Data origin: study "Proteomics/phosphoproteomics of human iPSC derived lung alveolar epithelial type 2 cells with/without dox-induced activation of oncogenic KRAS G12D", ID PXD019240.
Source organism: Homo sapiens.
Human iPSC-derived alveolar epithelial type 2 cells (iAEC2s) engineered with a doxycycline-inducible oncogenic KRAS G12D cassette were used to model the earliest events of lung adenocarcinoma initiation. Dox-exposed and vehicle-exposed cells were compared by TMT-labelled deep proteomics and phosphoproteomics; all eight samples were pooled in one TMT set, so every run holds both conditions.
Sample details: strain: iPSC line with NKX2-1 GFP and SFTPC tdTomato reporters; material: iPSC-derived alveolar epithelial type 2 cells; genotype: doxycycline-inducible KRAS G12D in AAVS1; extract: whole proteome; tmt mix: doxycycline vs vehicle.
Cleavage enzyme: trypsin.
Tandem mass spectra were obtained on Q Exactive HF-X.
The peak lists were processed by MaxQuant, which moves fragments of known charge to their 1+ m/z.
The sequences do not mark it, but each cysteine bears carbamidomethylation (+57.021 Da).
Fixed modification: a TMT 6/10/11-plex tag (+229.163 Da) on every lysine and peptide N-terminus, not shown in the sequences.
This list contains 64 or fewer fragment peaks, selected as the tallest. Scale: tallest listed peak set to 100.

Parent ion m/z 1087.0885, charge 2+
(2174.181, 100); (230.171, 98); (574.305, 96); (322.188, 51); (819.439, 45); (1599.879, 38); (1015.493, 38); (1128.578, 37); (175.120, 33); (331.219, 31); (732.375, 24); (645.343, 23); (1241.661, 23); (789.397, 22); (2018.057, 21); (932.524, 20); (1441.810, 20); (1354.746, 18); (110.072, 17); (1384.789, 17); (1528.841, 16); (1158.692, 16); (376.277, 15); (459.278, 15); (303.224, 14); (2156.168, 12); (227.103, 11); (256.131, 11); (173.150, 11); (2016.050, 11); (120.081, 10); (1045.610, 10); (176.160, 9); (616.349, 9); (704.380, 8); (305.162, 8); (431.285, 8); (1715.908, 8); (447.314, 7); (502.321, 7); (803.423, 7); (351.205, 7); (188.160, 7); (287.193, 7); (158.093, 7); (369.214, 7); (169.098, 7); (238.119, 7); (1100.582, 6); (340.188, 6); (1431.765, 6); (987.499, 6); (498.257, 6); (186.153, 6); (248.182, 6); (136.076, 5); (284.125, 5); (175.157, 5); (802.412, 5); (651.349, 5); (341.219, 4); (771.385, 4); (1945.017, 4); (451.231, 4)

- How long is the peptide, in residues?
  It has 18 residues.

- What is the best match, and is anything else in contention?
  TQDASGPELILPASIEFR, near certain

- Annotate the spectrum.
  120.081 imm(F) | 158.093 y1-NH3 | 169.098 PA internal | 175.120 y1 | 227.103 PE internal | 230.171 tag ion | 238.119 PAS-H2O internal | 256.131 PAS internal | 284.125 GPE internal | 303.224 a1 | 305.162 y2-NH3 | 322.188 y2 | 331.219 b1 | 340.188 PEL internal | 369.214 LPAS internal | 431.285 a2 | 451.231 y3 | 459.278 b2 | 498.257 PASIE internal | 574.305 b3 | 645.343 b4 | 651.349 y5 | 704.380 y6-H2O | 732.375 b5 | 771.385 b6-H2O | 789.397 b6 | 802.412 y7-NH3 | 819.439 y7 | 932.524 y8 | 987.499 a8 | 1015.493 b8 | 1045.610 y9 | 1100.582 a9 | 1128.578 b9 | 1158.692 y10 | 1241.661 b10 | 1354.746 b11 | 1384.789 y12 | 1441.810 y13 | 1528.841 y14 | 1599.879 y15

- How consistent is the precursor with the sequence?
  Theoretical m/z = 1087.0887, thus error = -0.2 ppm.

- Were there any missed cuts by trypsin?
  Zero missed sites.

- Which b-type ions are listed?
  b1, b2, b3, b4, b5, b6, b8, b9, b10 and b11.

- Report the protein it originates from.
  Afadin (AFDN, P55196), residues 591 to 608.